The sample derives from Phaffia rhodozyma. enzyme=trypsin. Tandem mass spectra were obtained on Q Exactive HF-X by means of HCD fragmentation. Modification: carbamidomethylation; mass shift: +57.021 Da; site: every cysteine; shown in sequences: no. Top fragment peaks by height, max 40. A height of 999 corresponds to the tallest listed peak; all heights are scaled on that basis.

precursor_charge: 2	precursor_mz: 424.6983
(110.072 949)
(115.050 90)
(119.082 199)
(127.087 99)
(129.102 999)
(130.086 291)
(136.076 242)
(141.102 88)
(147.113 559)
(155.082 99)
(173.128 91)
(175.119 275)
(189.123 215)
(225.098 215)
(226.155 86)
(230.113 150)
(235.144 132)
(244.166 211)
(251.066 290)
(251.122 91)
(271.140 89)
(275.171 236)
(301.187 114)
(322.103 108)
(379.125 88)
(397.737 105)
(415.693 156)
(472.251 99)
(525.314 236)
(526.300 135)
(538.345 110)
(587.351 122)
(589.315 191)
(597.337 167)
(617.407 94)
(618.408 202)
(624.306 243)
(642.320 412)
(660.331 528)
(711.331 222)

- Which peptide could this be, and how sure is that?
  #1 HSFSDGAK	confident, 99%

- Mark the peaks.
  - imm H, 110.072
- y_1-H2O+, 129.102
- y_1-NH3+, 130.086
- y_1+, 147.113
- b_2+, 225.098
- y_5-H2O++, 230.113
- y_3+, 275.171
- prec-H2O++, 415.693
- y_7+, 711.331